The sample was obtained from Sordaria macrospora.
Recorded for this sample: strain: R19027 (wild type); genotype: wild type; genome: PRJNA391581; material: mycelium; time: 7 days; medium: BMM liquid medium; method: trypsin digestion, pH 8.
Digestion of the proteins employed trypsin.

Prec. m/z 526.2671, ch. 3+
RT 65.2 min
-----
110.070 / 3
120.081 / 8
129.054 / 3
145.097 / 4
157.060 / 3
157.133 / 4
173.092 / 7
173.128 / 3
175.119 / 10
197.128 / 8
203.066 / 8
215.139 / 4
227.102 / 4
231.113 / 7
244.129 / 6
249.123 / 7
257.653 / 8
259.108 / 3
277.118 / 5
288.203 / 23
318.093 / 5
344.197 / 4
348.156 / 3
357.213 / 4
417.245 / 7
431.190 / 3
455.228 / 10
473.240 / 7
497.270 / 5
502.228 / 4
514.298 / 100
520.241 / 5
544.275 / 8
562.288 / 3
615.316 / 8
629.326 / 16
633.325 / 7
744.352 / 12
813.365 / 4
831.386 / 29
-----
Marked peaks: 514.298 -> y4+, 831.386 -> y7+, 288.203 -> y2+, 629.326 -> y5+, 744.352 -> y6+, 175.119 -> y1+, 203.066 -> internal SD, 544.275 -> b5-H2O+, 615.316 -> b6-H2O+, 120.081 -> Imm-F, 257.653 -> y4++, 197.128 -> internal IT-H2O, 249.123 -> a2+, 173.092 -> internal TA, 473.240 -> b4-H2O+, 633.325 -> b6+, 417.245 -> y3+, 244.129 -> internal TAA, 497.270 -> y4-NH3+, 318.093 -> internal SDD, 277.118 -> b2+, 215.139 -> internal IT, 145.097 -> internal TA-CO, 227.102 -> internal PE, 357.213 -> internal ITAA, 562.288 -> b5+, 259.108 -> b2-H2O+
Likeliest peptide: EFITAALSDDPEIR (99%)
Modified residues: none
Chemical formula: C69H109N17O25
Precursor error: +0.9 ppm
Bond coverage: 10 of 13
Protein match: Diaminopimelate epimerase-like protein (SMACR_02057, A0A8S8ZXI9)
Location: 162-175
Precursor neutral mass: 1575.779 Da